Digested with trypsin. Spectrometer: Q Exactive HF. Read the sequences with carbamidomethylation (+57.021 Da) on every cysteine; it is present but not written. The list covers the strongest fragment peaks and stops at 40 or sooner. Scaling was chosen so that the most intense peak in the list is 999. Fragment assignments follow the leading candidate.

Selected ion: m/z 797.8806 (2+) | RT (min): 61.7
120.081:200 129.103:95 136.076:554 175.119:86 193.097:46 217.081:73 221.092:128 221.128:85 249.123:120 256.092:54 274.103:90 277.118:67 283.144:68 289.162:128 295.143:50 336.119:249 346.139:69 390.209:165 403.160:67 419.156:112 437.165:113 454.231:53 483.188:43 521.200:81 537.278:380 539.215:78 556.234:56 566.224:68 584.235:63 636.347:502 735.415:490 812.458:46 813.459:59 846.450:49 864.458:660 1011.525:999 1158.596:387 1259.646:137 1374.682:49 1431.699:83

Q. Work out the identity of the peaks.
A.
| m/z | ion |
|---|---|
| 175.12 | y1 |
| 289.16 | y3 |
| 390.21 | y4 |
| 537.28 | y5 |
| 636.35 | y6 |
| 735.42 | y7 |
| 864.46 | y8 |
| 1011.53 | y9 |
| 1158.60 | y10 |
| 1259.65 | y11 |
| 1431.70 | y13 |
| 221.09 | b2 |
| 336.12 | b3 |
| 437.17 | b4 |
| 584.24 | b5 |
| 846.45 | y8-H2O |
| 419.16 | b4-H2O |
| 566.22 | b5-H2O |
| 193.10 | a2 |
| 217.08 | int. DT |
| 221.13 | int. TF-CO |
| 249.12 | int. TF |
| 256.09 | int. GDT-H2O |
| 274.10 | int. GDT |
| 277.12 | int. FE |
| 295.14 | int. FF |
| 120.08 | F immonium |
| 136.08 | Y immonium |

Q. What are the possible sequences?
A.
1) YGDTFFEVVFTGGR: very strong, 99%

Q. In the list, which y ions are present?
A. y1, y3, y4, y5, y6, y7, y8, y9, y10, y11 and y13.

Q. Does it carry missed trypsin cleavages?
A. There are none.

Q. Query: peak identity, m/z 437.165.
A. That's b4 at m/z 437.165, in other words the first 4 residues (YGDT), charge 1+.

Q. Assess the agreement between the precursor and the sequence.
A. Theoretical m/z = 797.8805, thus error = +0.2 ppm.